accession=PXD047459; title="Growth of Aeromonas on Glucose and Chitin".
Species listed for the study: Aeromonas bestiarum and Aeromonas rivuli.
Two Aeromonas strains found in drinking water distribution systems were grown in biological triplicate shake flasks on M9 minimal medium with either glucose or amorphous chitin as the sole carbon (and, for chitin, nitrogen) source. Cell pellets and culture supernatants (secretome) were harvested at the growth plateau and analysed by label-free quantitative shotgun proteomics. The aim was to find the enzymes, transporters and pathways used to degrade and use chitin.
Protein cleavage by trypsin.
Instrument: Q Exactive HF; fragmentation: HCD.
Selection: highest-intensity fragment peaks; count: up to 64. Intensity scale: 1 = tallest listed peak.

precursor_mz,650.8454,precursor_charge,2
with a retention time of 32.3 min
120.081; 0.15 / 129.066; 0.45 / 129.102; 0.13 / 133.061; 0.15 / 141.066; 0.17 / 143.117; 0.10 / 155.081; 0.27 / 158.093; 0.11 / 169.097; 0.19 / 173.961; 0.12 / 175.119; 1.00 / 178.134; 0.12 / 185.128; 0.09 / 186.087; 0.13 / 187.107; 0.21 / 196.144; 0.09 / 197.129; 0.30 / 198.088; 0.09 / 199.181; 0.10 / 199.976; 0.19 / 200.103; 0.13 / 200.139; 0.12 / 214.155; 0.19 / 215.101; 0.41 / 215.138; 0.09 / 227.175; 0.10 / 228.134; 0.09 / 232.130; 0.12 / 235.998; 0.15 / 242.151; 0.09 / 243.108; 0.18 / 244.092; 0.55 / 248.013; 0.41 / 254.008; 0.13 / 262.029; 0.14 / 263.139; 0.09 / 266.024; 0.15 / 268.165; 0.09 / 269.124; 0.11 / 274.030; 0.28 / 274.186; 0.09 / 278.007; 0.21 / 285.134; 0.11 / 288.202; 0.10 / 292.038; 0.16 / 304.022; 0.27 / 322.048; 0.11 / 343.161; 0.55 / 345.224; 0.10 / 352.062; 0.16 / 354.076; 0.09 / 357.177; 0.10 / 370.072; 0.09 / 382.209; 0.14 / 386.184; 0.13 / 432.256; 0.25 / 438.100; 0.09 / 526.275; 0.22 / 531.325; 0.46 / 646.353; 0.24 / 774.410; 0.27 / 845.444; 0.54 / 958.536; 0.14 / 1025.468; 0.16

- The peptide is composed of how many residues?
  Residue count: 12.

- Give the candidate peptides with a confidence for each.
  VDQLAQDVSAVR (99%)

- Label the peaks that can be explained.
  m/z 158.09: y1-17
m/z 175.12: y1
m/z 187.11: a2
m/z 215.10: b2
m/z 274.19: y2
m/z 343.16: b3
m/z 345.22: y3
m/z 357.18: DQL internal
m/z 432.26: y4
m/z 531.33: y5
m/z 646.35: y6
m/z 774.41: y7
m/z 845.44: y8
m/z 958.54: y9

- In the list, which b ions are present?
  b2 and b3.

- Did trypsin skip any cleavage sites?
  Zero.

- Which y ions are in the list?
  y1, y2, y3, y4, y5, y6, y7, y8 and y9.

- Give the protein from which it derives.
  Major outer membrane lipoprotein Lpp (lpp, A0A081LHZ1, Aeromonas caviae), residues 36 to 47 (other genes whose proteins hold it: 1).